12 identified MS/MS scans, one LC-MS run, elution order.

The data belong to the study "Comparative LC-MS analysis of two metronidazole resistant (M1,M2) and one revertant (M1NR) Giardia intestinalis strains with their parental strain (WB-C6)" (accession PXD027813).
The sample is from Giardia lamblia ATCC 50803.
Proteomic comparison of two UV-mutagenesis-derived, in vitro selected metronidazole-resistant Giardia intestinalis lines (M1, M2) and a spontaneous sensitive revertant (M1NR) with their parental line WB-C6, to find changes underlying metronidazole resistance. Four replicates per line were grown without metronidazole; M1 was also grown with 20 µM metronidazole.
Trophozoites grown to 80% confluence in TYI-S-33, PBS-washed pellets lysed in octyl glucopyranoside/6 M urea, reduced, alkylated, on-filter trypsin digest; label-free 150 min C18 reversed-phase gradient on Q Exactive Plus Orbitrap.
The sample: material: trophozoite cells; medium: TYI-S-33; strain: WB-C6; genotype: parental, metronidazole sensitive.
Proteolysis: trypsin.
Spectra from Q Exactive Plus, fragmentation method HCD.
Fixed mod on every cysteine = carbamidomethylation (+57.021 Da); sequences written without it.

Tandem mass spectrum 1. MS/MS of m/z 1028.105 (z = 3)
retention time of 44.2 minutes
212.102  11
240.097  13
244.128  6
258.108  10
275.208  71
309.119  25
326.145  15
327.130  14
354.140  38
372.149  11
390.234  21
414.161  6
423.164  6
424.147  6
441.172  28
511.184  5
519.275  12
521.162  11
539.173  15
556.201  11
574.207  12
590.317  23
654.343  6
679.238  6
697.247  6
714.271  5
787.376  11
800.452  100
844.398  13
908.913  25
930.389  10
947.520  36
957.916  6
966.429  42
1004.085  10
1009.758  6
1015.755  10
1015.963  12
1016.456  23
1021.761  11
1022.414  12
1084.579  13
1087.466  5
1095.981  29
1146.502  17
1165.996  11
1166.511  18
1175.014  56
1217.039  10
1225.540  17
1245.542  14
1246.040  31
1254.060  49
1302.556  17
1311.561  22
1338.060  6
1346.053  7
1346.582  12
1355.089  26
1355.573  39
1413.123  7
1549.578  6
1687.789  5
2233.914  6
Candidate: EGANSDGTGTCVDENGCGNTHFPIAEDKK as its M+2 isotope, almost certain
Explained peaks:
b3-H2O+	240.097
internal DK	244.128
b3+	258.108
y2+	275.208
b4-H2O+	354.140
b4+	372.149
y3+	390.234
b5-H2O+	441.172
y4+	519.275
b6-H2O+	556.201
b6+	574.207
y5+	590.317
internal PIAEDK	654.343
b8-H2O+	714.271
y14++	787.376
y7+	800.452
y15++	844.398
y16++	908.913
y8+	947.520
y17-NH3++	957.916
y17++	966.429
y18++	1015.963
y18++ isotope	1016.456
precursor-NH3+++	1021.761
y9+	1084.579
y19-NH3++	1087.466
y19++	1095.981
y20++	1146.502
y21-H2O++	1165.996
y21-NH3++	1166.511
y21++	1175.014
y22-NH3++	1217.039
y22++	1225.540
y23-NH3++	1245.542
y23-NH3++ isotope	1246.040
y23++	1254.060
y24-H2O++	1302.556
y24++	1311.561
b26++	1346.053
y25-NH3++	1346.582
y25++	1355.089
y15+	1687.789

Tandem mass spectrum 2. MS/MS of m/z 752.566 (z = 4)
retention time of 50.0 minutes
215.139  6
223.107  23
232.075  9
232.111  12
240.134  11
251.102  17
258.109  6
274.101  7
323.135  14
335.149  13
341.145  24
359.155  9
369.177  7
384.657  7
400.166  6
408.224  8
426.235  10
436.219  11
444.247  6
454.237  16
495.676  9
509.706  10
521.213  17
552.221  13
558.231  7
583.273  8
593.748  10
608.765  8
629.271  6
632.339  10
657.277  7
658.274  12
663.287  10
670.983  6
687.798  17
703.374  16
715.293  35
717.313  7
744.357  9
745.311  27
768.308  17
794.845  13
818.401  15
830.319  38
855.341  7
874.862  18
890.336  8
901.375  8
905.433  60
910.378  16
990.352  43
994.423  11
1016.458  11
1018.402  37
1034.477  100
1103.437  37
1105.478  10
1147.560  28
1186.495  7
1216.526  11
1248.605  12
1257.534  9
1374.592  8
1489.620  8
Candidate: YSPTHSGCQPAACVDGTILCN[+0.9840]GHGECR as its M+2 isotope, highly likely
Explained peaks:
internal TI	215.139
a2+	223.107
internal AC	232.075
internal PAA	240.134
b2+	251.102
internal DGT	274.101
y2+	335.149
internal PAAC	400.166
y8++	495.676
b9++	509.706
y4+	521.213
y9++	552.221
b10++	558.231
b11++	593.748
y10++	608.765
b12++	629.271
y5+	658.274
y18+++	663.287
y12++	687.798
y6+	715.293
y13++	745.311
y14++	794.845
y7+	830.319
y15++	874.862
y16-H2O++	901.375
y16++	910.378
y8+	990.352
y18++	994.423
b9+	1018.402
y9+	1103.437
b11+	1186.495
y10+	1216.526
b12+	1257.534
y12+	1374.592
y13+	1489.620

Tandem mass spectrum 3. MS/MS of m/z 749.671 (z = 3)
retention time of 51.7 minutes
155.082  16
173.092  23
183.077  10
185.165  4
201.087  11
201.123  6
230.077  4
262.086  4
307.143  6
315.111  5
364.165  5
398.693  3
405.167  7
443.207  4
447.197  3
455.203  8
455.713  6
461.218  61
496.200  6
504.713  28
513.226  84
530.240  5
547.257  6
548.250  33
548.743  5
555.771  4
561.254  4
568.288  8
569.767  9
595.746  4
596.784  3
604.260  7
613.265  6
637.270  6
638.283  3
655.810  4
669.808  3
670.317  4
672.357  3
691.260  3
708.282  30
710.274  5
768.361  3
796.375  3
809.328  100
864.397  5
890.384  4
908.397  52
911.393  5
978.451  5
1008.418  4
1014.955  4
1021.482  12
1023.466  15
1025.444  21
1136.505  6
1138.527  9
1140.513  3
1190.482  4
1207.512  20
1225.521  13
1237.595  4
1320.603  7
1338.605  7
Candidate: EAPGYHLNNNDLVTCSPGCK as its M+1 isotope, almost certain
Explained peaks:
internal PG	155.082
a2+	173.092
b2-H2O+	183.077
b2+	201.087
internal VT	201.123
internal ND	230.077
internal TC	262.086
y2+	307.143
internal PGC	315.111
y3+	364.165
y7++	405.167
y4-H2O+	443.207
internal PGYH	455.203
y4+	461.218
y5-H2O+	530.240
y5+	548.250
internal PGYHL	568.288
b11-H2O++	604.260
b11++	613.265
b6-H2O+	637.270
b12++	669.808
y6-NH3+	691.260
y6+	708.282
b7+	768.361
y7+	809.328
b8-H2O+	864.397
y8-H2O+	890.384
y8+	908.397
b9-H2O+	978.451
y18-NH3++	1014.955
y9+	1021.482
y18++	1023.466
y10+	1136.505
b11-H2O+	1207.512
b11+	1225.521
b12-H2O+	1320.603
b12+	1338.605

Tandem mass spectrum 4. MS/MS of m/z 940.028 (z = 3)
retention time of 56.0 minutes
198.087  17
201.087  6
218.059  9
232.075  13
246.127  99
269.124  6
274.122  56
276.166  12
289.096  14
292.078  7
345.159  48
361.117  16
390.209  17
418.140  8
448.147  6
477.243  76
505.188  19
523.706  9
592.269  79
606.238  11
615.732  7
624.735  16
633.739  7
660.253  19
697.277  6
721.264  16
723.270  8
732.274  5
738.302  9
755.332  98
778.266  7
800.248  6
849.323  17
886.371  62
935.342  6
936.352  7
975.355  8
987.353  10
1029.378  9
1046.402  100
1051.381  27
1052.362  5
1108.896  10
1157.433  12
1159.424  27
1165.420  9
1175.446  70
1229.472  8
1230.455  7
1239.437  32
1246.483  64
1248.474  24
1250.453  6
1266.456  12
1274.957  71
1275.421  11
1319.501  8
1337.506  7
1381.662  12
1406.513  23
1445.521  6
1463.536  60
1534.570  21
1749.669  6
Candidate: CIACTDQSDGGTAGCAECM[+15.9949]YDSNTR as its M+2 isotope, highly likely
Explained peaks:
internal AE	201.087
internal GC	218.059
internal AC	232.075
a2+	246.127
b2+	274.122
y2+	276.166
internal AGC	289.096
b3+	345.159
internal CAE	361.117
y3+	390.209
internal GCAE	418.140
internal ACTD	448.147
y4+	477.243
b4+	505.188
y5+	592.269
b5+	606.238
b6+	721.264
y6-NH3+	738.302
y6+	755.332
b7+	849.323
b8+	936.352
y18-H2O++	975.355
b9+	1051.381
b11+	1165.420
b13-H2O+	1319.501
b13+	1337.506

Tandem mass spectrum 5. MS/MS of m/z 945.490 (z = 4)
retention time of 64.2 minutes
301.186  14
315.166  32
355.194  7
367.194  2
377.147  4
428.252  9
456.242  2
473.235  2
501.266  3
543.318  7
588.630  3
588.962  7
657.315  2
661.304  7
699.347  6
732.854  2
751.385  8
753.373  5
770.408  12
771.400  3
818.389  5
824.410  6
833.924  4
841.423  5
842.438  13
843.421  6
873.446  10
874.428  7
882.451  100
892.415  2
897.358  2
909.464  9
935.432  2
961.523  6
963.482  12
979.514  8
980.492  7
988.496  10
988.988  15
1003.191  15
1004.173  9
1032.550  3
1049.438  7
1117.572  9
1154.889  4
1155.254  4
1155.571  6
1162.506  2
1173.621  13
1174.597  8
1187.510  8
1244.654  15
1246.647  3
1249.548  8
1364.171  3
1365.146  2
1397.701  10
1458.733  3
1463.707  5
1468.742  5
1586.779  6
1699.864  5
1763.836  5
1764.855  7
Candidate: TNVIENVAPLPEKGPELPDPPATPSENKPSDNKPGK as its M+2 isotope, highly likely
Explained peaks:
y3+	301.186
b3+	315.166
b4+	428.252
internal NVIE	456.242
y5+	543.318
y17+++	588.630
y17+++ isotope	588.962
y13++	699.347
b7-NH3+	753.373
b7+	770.408
b8-NH3+	824.410
y16++	833.924
y8+	842.438
y17-H2O++	873.446
y17++	882.451
y26+++	909.464
y28+++	979.514
y19++	988.496
y29+++	1003.191
y13+	1397.701
y28++	1468.742

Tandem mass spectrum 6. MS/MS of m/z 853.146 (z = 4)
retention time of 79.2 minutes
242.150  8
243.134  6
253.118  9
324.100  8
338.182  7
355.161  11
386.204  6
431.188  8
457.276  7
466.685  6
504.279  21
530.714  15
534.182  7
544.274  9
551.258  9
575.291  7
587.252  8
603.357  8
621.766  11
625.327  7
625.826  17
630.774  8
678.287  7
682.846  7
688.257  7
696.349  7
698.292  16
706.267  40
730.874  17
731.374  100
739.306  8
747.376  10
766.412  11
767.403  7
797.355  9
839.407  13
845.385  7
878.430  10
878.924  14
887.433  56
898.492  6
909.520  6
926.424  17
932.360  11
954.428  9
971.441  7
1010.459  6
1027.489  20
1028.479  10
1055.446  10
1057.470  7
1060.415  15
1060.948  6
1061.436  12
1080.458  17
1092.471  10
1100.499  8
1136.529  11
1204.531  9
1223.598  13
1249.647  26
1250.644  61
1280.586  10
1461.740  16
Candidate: ASSNAITGVENCISCAPPAGGNGPVTCYVTQQK as its M+1 isotope, highly likely
Explained peaks:
y3-NH3+	386.204
b5+	431.188
y4+	504.279
b6+	544.274
y5+	603.357
y6+	766.412
y17-H2O++	878.430
y17-NH3++	878.924
y17++	887.433
y8-NH3+	1010.459
y8+	1027.489
b12+	1204.531
y10+	1223.598

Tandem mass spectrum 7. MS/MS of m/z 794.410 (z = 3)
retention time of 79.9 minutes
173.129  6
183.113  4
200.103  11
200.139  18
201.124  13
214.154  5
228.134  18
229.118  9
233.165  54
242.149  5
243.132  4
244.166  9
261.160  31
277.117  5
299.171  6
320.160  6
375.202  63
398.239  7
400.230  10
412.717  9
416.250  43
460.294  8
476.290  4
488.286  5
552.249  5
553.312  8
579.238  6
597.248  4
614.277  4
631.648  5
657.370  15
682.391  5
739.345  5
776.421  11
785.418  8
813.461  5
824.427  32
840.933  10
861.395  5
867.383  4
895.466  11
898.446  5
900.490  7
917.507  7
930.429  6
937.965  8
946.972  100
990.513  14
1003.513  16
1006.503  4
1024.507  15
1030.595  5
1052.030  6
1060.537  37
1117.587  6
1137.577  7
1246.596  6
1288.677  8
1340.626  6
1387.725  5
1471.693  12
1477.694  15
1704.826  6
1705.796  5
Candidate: FLNLPDEMRPEIVCIHPTAK as its M+1 isotope, highly likely
Explained peaks:
y2-H2O+	200.139
y2-NH3+	201.124
internal LN	228.134
a2+	233.165
internal EI	243.132
b2+	261.160
b3+	375.202
y4-H2O+	398.239
y4+	416.250
a4+	460.294
b4+	488.286
y5+	553.312
y14++	840.933
y15++	898.446
y16-H2O++	937.965
y16++	946.972
y17++	1003.513
y18-NH3++	1052.030
y18++	1060.537

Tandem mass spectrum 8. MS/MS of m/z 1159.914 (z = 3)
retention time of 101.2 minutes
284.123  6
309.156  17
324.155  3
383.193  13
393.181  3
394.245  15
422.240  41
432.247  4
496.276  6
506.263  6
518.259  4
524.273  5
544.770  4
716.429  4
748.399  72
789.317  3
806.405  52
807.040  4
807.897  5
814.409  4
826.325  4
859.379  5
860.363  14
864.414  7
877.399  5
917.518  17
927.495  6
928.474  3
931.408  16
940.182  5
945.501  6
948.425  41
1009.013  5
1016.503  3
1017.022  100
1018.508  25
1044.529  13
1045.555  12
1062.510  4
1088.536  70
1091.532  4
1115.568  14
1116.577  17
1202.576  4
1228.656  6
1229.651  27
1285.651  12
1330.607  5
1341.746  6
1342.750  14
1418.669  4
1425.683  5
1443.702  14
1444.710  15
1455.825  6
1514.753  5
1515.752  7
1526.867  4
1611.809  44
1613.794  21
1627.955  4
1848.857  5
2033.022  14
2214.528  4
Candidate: QFLECQAAPGEVIPPNLPPESIPQDPYLAER as its M+2 isotope, highly likely
Explained peaks:
internal PGE	284.123
internal PPN	309.156
internal PPE	324.155
internal PGEV	383.193
internal IPPN	422.240
internal PGEVI	496.276
b4+	518.259
internal PPESI	524.273
y9++	544.770
y6+	748.399
b6-NH3+	789.317
y14++	806.405
b7-H2O+	859.379
b7-NH3+	860.363
b7+	877.399
b8-NH3+	931.408
b8+	948.425
y18++	1017.022
y9+	1088.536
b12+	1330.607
b13-H2O+	1425.683
b13+	1443.702
b13+ isotope	1444.710
y13+	1514.753
y13+ isotope	1515.752
y14+	1611.809
y18+	2033.022

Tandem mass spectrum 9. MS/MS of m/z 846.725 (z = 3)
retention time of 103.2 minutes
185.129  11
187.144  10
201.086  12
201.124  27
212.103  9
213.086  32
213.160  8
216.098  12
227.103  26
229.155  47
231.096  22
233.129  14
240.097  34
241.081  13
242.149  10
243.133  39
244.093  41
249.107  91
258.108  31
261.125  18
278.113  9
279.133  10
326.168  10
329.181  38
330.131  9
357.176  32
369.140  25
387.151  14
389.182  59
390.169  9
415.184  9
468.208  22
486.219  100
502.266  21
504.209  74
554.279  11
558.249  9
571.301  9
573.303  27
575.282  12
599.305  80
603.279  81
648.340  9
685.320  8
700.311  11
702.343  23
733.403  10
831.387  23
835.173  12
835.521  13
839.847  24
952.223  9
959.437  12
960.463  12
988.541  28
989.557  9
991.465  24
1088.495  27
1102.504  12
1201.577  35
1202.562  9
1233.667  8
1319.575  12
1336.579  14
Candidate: AGDIEIPEYNVPYQLAEEQETE as its M+1 isotope, highly likely
Explained peaks:
a3+	216.098
y2-H2O+	231.096
b3+	244.093
y2+	249.107
a4+	329.181
internal AEE	330.131
b4+	357.176
internal EEQ-H2O	369.140
internal EEQ	387.151
internal PYQ	389.182
internal GDIE	415.184
b5-H2O+	468.208
b5+	486.219
internal PYQL	502.266
internal PEYN	504.209
internal PYQLA	573.303
b6+	599.305
internal PEYNV	603.279
internal PYQLAE	702.343
b10+	1102.504
b11+	1201.577
y11-NH3+	1319.575
y11+	1336.579

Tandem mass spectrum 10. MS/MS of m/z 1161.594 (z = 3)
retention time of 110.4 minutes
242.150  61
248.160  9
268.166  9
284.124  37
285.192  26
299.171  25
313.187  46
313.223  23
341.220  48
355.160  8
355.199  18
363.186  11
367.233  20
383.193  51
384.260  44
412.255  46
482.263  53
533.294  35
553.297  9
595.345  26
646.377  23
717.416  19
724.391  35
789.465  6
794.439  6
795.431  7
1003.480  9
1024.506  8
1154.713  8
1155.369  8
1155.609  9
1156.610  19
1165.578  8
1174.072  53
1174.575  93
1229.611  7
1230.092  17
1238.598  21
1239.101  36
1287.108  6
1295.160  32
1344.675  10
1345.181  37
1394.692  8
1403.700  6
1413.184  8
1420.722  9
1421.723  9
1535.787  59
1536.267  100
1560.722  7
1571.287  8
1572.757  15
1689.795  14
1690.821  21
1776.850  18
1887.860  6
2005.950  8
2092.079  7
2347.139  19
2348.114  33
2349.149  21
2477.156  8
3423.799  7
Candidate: AGIVAPADVVIEPMLTQSGPDQHGFYAALGIDTK as its M+1 isotope, almost certain
Explained peaks:
b3+	242.150
y2+	248.160
internal VAP	268.166
internal PAD	284.124
internal AALG	313.187
a4+	313.223
b4+	341.220
internal APAD	355.160
y3+	363.186
internal PADV	383.193
a5+	384.260
b5+	412.255
internal PADVV	482.263
y5+	533.294
internal PADVVI	595.345
y6+	646.377
y7+	717.416
b9+	794.439
y19++	1003.480
y11+	1155.609
y11+ isotope	1156.610
y22-NH3++	1165.578
y22++	1174.072
y22++ isotope	1174.575
y23-H2O++	1229.611
y23-NH3++	1230.092
y23++	1238.598
y23++ isotope	1239.101
y25++	1344.675
y25++ isotope	1345.181
y13-NH3+	1403.700
y13+	1420.722
y13+ isotope	1421.723
y29++	1535.787
y30++	1571.287
y16+	1689.795
y17+	1776.850
y18-NH3+	1887.860
y19+	2005.950
y22+	2347.139

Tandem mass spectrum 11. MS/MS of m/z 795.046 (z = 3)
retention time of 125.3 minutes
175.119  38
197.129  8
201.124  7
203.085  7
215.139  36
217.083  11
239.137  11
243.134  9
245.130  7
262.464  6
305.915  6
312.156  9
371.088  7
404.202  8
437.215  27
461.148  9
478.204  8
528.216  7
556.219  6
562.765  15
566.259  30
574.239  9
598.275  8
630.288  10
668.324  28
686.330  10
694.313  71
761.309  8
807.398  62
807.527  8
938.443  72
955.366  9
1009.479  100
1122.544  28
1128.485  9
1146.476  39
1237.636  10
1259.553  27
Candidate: ELSENISDEELLAMIQEFDR as its M+2 isotope, almost certain
Explained peaks:
y1+	175.119
internal LS	201.124
internal AM	203.085
a2+	215.139
internal SE	217.083
b2+	243.134
internal MI	245.130
b3-H2O+	312.156
y6++	404.202
y3+	437.215
internal SDEE	461.148
b5-NH3+	556.219
y4+	566.259
b6-H2O+	668.324
b6+	686.330
y5+	694.313
y6+	807.398
y7+	938.443
y8+	1009.479
y9+	1122.544
b10-H2O+	1128.485
b10+	1146.476
b11+	1259.553

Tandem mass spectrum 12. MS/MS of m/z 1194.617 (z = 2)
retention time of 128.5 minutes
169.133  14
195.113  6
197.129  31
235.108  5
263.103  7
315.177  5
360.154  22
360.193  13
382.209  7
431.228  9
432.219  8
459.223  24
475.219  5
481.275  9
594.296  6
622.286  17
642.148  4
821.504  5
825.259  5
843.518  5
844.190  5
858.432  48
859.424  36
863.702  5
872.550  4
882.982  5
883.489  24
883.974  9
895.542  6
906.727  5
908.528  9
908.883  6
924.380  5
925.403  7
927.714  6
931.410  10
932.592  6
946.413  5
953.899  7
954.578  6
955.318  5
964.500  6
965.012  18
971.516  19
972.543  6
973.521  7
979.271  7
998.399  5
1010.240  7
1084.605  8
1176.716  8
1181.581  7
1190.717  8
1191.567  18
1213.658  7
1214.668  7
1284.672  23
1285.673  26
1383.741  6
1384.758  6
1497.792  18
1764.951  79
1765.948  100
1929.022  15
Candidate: DFPVYPGINVAELLPTLDEAGR as its M+2 isotope, almost certain
Explained peaks:
a2+	235.108
b2+	263.103
b3+	360.154
internal PVY	360.193
internal PGIN	382.209
a4+	431.228
y4+	432.219
b4+	459.223
internal PGINV	481.275
a5+	594.296
b5+	622.286
y8+	858.432
y17++	882.982
y17++ isotope	883.489
y18++	964.500
y9+	971.516
y10+	1084.605
y11+	1213.658
y11+ isotope	1214.668
y12+	1284.672
y12+ isotope	1285.673
y13+	1383.741
y14+	1497.792
y17+	1764.951
y17+ isotope	1765.948